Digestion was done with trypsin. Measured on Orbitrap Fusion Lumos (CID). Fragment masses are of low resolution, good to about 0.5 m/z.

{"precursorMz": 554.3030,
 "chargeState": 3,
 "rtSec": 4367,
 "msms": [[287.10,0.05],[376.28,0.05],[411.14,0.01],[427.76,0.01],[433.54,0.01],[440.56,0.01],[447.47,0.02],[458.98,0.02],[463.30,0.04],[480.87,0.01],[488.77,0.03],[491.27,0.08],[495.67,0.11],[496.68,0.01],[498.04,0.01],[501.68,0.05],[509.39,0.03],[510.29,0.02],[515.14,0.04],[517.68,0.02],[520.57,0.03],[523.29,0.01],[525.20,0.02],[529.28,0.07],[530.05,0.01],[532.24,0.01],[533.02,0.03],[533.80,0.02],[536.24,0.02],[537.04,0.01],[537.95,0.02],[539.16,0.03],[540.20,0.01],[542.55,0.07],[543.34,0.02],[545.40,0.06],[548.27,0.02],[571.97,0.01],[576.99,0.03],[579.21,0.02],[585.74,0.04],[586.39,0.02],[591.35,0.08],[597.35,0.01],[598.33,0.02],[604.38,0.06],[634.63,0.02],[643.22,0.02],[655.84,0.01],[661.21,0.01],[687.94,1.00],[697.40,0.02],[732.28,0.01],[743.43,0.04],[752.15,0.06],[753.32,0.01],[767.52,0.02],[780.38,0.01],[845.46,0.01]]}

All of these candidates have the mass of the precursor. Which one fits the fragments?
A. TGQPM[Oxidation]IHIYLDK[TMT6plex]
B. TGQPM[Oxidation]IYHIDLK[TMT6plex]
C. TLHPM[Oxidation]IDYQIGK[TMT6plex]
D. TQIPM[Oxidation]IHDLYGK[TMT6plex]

Answer: A (TGQPM[Oxidation]IHIYLDK[TMT6plex]). Tally of matched b and y ions: 14 for A, 11 for B, 6 for C and 8 for D.

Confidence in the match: high, 99%
Matched peaks: 287.10: b3 | 376.28: y1 | 491.27: y2 | 495.67: y10-18^3 | 509.39: y6^2 | 529.28: b9^2 | 585.74: b10^2 | 604.38: y3 | 643.22: b11^2 | 687.94: y9^2 | 752.15: y10^2